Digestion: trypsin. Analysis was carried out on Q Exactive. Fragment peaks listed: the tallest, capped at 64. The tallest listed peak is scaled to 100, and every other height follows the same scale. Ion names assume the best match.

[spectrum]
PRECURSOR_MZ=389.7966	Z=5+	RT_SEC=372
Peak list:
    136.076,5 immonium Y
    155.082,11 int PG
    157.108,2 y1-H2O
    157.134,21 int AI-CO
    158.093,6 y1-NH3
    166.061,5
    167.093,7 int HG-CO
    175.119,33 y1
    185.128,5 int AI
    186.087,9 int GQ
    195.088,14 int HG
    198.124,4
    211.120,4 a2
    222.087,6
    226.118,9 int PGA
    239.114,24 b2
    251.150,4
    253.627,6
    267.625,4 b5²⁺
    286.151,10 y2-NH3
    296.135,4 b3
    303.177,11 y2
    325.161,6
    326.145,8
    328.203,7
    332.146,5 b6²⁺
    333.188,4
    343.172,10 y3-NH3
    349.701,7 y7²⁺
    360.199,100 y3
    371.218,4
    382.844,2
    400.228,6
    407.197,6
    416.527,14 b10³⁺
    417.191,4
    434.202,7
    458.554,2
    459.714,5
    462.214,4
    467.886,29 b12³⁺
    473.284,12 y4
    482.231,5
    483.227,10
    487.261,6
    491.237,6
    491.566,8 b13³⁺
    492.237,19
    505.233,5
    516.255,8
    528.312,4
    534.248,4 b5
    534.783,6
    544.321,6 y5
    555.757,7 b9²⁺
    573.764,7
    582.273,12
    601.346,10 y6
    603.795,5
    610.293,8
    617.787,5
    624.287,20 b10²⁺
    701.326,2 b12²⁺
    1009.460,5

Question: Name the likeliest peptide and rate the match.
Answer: THGTHEYQRHPGAIGQR
Probability correct: 99%
Also possible: none close

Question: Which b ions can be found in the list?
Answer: b2, b3, b5, b6, b9, b10, b12 and b13.

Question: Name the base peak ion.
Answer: m/z 360.199, ion y3, the last 3 residues (GQR), charge 1+.

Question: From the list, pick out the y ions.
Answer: y1, y2, y3, y4, y5, y6 and y7.